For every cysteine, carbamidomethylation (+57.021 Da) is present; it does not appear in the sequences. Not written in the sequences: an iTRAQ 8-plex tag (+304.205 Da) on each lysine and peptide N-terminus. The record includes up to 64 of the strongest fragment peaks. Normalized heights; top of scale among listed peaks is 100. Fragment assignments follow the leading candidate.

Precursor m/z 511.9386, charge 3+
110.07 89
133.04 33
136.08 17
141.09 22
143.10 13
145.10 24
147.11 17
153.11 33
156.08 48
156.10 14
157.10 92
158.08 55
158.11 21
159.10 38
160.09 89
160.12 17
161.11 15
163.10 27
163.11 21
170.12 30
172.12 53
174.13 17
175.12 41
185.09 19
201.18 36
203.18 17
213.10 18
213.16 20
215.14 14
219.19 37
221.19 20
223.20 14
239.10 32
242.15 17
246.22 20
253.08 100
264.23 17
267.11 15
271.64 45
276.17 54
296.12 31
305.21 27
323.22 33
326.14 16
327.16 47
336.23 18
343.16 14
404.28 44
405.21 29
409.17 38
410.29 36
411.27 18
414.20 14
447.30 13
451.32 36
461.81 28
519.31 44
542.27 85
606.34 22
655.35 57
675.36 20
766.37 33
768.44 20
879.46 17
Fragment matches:
mz,ion
175.12,y1
276.17,y2
405.21,y3
542.27,y4
271.64,y4^2+
655.35,y5
768.44,y6
404.28,b1
519.31,b2
606.34,b3
766.37,b4
879.46,b5
110.07,imm. H
133.04,imm. C(cam)
Top hit: VDSCLLHETR
Conf.: 99%
Precursor mass error: +1.0 ppm
Intensity explained: 30%
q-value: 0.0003
Order not fixed by the main ion series: none

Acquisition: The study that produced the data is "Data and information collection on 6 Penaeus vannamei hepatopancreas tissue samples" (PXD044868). The biological source of the sample is Penaeus vannamei. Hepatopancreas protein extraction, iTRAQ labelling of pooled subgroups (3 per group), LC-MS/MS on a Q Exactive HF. Sample details: material: hepatopancreas; treatment: white spot syndrome virus infection; time: 12 h post infection. The enzyme used for digestion was trypsin. Spectra from Q Exactive HF.